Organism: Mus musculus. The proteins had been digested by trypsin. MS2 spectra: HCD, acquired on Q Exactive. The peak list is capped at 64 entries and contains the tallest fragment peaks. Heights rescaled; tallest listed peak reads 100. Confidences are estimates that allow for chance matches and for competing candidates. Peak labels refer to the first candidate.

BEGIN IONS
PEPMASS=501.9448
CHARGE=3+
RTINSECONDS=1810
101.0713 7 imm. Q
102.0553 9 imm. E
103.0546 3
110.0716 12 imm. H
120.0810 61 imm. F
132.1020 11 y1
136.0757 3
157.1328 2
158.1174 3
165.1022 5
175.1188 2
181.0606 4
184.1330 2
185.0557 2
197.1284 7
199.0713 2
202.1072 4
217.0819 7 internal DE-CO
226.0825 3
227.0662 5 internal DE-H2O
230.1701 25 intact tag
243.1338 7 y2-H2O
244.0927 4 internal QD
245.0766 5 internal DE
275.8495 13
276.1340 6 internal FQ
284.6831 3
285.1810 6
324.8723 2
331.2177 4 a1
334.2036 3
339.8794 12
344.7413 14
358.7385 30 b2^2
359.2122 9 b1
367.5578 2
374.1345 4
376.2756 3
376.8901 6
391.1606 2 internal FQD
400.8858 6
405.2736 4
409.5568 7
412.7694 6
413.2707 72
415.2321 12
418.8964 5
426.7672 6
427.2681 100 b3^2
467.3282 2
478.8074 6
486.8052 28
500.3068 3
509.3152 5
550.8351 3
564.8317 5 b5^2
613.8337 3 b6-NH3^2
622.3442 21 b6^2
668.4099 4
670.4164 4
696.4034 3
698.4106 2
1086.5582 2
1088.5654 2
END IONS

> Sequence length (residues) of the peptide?
Its length is 8 residues.

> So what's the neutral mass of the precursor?
1502.813 Da, calculated as (m/z − 1.00728) × 3.

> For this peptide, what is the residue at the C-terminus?
Leucine or isoleucine, symbol L/I.

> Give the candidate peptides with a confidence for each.
(tmt)-EK(tmt)HFQDEL - 99%